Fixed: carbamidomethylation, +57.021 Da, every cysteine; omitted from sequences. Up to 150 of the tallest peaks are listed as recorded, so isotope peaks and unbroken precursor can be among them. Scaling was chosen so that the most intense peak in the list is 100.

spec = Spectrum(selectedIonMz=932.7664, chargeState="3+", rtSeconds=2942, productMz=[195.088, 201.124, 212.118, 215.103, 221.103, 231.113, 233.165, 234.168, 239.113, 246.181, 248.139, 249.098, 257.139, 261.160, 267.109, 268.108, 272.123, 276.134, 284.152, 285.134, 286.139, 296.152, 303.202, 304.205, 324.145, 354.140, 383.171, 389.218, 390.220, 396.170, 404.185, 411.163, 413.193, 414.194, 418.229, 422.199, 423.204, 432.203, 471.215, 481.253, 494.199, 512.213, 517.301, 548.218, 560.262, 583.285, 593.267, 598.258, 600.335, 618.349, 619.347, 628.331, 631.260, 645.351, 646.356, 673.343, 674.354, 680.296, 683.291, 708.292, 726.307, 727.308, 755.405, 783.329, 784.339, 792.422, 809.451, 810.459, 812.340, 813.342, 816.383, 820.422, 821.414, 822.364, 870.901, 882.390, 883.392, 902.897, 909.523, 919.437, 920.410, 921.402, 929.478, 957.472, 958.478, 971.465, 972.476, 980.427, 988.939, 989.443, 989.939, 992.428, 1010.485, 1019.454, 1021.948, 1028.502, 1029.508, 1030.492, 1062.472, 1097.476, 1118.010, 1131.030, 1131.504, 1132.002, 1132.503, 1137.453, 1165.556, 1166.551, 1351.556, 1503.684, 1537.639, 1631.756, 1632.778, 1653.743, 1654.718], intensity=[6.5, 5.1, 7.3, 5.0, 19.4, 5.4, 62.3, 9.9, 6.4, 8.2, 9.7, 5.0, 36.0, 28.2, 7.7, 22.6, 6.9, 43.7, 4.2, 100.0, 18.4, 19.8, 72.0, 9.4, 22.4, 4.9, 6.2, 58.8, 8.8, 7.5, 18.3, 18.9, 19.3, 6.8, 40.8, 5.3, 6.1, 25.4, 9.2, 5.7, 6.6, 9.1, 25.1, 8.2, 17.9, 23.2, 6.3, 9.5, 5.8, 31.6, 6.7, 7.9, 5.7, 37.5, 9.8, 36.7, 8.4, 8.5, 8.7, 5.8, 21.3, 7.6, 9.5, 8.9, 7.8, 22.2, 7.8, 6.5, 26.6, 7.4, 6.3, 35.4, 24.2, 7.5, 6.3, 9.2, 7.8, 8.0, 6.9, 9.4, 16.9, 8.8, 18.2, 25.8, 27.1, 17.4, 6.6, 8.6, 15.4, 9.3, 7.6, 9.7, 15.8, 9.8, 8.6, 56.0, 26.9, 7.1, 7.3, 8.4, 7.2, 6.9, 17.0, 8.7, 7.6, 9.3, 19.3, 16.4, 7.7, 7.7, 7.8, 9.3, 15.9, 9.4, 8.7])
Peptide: LFQFHFHWGSTNEHGSEHTVDGVK
Estimated confidence: 99%
Mods: none
Error: -2.4 ppm
Matched intensity: 74%
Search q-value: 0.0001
Source protein: Carbonic anhydrase 1 (CA1, P00915)
Organism: Homo sapiens
Assigned peaks: y2 246.181, y3 303.202, y4 418.229, y5 517.301, y6 618.349, y7 755.405, y9 971.465, y10 1028.502, y11 1165.556, y11^2 583.285, y16 1653.743, y17^2 920.410, y18^2 988.939, y19^2 1062.472, y20^2 1131.030, b2 261.160, b3 389.218, b5 673.343, b6 820.422, b7 957.472, b13 1631.756, b13^2 816.383, y6-H2O 600.335, y10-H2O 1010.485, y18-NH3^2 980.427, b19-H2O^2 1131.504, a2 233.165, a5 645.351, a6 792.422, a7 929.478, HG internal 195.088, TV internal 201.124, VD internal 215.103, HT-H2O internal 221.103, HT internal 239.113, FQ-CO internal 248.139, EH-H2O internal 249.098, FH-CO internal 257.139, EH internal 267.109, VDG internal 272.123, FQ internal 276.134, FH internal 285.134, HW-CO internal 296.152, HW internal 324.145, SEH internal 354.140, EHGS internal 411.163, QFH internal 413.193, FQF internal 423.204, FHF internal 432.203, FHW internal 471.215, FQFH internal 560.262, a2 M+1 234.168, FH internal M+1 286.139, y3 M+1 304.205, b3 M+1 390.220, QFH internal M+1 414.194, y6 M+1 619.347, a5 M+1 646.356, b7 M+1 958.478, y9 M+1 972.476, y18^2 M+1 989.443, y18^2 M+2 989.939, y10 M+1 1029.508, b19-H2O^2 M+1 1132.002, b19-H2O^2 M+2 1132.503, y11 M+1 1166.551

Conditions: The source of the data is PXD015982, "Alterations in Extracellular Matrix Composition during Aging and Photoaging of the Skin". The sample was obtained from Homo sapiens. Experimental condition: material: skin, hip; extract: cellular fraction (NaCl/CHAPS). For digestion, trypsin was used. Spectrometer: LTQ Orbitrap Velos.